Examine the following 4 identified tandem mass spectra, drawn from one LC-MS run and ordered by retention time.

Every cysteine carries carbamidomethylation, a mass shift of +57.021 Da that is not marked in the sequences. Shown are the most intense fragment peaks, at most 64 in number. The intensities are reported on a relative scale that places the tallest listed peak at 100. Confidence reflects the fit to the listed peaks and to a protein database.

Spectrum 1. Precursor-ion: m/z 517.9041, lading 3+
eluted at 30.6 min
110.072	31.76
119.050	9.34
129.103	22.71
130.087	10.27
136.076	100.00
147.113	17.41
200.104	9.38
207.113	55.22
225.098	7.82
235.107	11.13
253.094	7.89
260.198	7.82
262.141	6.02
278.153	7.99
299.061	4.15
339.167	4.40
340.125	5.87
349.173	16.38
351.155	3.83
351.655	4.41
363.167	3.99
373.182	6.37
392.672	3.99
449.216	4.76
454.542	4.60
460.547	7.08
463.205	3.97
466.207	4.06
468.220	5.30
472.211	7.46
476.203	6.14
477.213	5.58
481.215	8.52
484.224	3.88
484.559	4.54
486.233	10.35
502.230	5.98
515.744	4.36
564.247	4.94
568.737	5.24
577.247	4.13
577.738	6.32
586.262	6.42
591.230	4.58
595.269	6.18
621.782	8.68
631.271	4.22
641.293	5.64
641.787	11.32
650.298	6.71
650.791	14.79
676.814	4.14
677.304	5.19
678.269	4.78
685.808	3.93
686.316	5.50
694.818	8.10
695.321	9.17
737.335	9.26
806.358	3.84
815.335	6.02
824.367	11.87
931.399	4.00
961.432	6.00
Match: YAQLDHSGGHHSDK [very high, 99%]
Peak identities:
ion	m/z
imm. H	110.072
y1-18	129.103
y1-17	130.087
imm. Y	136.076
y1	147.113
int. AQ	200.104
a2	207.113
int. HS	225.098
b2	235.107
int. DH	253.094
y2	262.141
int. DHS	340.125
y3	349.173
b3	363.167
y4-18	468.220
y9-18^2	472.211
y9^2	481.215
y4	486.233
y11-18^2	586.262
y11^2	595.269
y12-18^2	650.298
y12-17^2	650.791
y13-18^2	685.808
y13-17^2	686.316
y13^2	694.818
y13^2+i	695.321
y7	737.335
y8-18	806.358
y8	824.367
y9	961.432

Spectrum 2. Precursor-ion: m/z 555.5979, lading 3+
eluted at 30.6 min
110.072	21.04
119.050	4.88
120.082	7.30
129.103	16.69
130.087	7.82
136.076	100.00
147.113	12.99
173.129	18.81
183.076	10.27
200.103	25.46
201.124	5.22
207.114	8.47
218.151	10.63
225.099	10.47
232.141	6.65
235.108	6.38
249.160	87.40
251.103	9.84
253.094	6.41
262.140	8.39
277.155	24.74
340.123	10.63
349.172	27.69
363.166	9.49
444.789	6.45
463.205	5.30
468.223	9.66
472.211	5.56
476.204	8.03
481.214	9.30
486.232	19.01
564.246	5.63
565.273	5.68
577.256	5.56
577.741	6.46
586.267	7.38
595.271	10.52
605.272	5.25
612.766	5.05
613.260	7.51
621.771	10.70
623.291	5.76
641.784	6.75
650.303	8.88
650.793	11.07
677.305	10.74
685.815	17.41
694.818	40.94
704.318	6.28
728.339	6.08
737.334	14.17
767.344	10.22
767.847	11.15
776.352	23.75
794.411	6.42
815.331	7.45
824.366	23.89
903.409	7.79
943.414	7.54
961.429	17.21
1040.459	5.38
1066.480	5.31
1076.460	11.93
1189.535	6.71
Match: IYAQLDHSGGHHSDK [very high, 99%]
Peak identities:
ion	m/z
imm. H	110.072
y1-18	129.103
y1-17	130.087
imm. Y	136.076
y1	147.113
int. AQ	200.103
int. HS	225.099
y4-17^2	235.108
a2	249.160
int. DH	253.094
y2	262.140
b2	277.155
int. DHS	340.123
y3	349.172
int. YAQ	363.166
y4-18	468.223
y9-18^2	472.211
y9^2	481.214
y4	486.232
y11-18^2	586.267
y11^2	595.271
y5	623.291
b12-17^2	650.303
y12-17^2	650.793
y13-18^2	685.815
y13^2	694.818
y7	737.334
y14-18^2	767.344
y14-18^2+i	767.847
y14^2	776.352
y8	824.366
y9-18	943.414
y9	961.429
y10	1076.460
y11	1189.535

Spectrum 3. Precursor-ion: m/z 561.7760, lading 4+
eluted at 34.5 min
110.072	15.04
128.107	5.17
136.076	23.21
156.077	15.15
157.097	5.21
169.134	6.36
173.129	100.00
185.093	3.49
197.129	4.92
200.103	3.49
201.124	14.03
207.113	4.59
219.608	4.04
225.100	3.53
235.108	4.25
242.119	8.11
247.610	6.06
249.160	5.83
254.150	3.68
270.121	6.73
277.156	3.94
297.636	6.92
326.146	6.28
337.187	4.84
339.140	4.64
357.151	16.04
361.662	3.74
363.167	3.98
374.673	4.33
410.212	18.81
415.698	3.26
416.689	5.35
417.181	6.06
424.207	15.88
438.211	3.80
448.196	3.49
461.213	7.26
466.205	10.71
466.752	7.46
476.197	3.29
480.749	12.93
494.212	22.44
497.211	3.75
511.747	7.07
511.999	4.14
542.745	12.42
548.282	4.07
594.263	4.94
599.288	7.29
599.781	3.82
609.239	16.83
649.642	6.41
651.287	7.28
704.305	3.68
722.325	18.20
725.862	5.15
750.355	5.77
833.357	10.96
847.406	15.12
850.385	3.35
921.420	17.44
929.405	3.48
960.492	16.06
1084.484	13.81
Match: SLPSGSHQGPVIYAQLDHSGGH [very high, 99%]
Peak identities:
ion	m/z
imm. H	110.072
imm. Y	136.076
y1	156.077
int. PS-28	157.097
int. PV-28	169.134
a2	173.129
int. PS	185.093
int. PV	197.129
int. AQ	200.103
b2	201.124
int. YA-28	207.113
int. SH	225.100
int. YA	235.108
y5^2	247.610
int. IY-28	249.160
int. GPV	254.150
y3	270.121
int. IY	277.156
y4-18	339.140
y4	357.151
y7^2	361.662
int. YAQ	363.167
y8-18^2	416.689
y8-17^2	417.181
y9^2	461.213
int. PSGSH	466.205
y5-18	476.197
y5	494.212
y20^4	511.747
y20^4+i	511.999
y10^2	542.745
int. PSGSHQ	594.263
y11^2	599.288
y6	609.239
y19^3	649.642
y7	722.325
y14^2	725.862
y8-17	833.357
y8	850.385
y9	921.420
y10	1084.484

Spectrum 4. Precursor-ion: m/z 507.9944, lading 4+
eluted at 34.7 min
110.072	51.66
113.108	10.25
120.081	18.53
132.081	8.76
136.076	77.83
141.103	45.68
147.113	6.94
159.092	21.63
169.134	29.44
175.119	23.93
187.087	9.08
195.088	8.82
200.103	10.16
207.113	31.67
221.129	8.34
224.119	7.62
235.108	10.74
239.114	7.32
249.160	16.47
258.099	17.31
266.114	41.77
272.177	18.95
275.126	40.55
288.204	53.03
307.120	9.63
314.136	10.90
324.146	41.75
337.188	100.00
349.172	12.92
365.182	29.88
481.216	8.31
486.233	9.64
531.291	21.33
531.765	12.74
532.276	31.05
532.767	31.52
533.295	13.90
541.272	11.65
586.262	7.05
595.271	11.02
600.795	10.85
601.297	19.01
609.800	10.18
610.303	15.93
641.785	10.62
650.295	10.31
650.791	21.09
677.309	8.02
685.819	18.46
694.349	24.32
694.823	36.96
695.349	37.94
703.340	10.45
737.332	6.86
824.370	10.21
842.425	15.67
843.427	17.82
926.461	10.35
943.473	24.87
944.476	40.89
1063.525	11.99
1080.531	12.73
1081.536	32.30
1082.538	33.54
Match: (-17.03)-QGPVIYAQLDHSGGHHSDK [very high, 99%]
Peak identities:
ion	m/z
imm. H	110.072
imm. Y	136.076
y1	147.113
y4-17^2	235.108
b3	266.114
a4	337.188
y3	349.172
b4	365.182
y9^2	481.216
y4	486.233
y11-18^2	586.262
y11^2	595.271
y12-18^2	650.295
y12-17^2	650.791
y13-18^2	685.819
y13^2	694.823
y7	737.332
y8	824.370

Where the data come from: organism=Homo sapiens. Precursors were fragmented using HCD.